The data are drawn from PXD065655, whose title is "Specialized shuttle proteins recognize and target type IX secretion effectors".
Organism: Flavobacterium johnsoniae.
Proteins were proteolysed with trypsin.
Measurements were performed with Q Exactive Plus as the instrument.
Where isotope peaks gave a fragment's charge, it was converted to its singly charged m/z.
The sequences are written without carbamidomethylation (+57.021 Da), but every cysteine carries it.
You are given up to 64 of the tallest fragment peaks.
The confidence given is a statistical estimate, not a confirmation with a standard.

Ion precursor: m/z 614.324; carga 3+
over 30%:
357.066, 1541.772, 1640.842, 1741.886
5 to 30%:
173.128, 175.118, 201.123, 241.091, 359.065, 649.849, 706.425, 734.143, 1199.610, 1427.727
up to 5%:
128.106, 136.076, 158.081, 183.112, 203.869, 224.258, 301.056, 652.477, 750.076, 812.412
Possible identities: {"VTVNEVNYTDRIVYR": 0.99}
Modified residues: none; Molecular formula: C81H129N23O26; Monoisotopic mass: 1839.9479 Da; Share of listed intensity explained: 77%; Backbone bonds with an ion: 8 of 14; Order not fixed by the main ion series: N7-D10, R11-Y14
Assignments: y1 = 175.12, y5 = 706.43, y9 = 1199.61, y10 2+ = 649.85, y11 = 1427.73, y12 = 1541.77, y13 = 1640.84, y14 = 1741.89, b2 = 201.12, y13-NH3 2+ = 812.41, b2-H2O = 183.11, a2 = 173.13, Y immonium = 136.08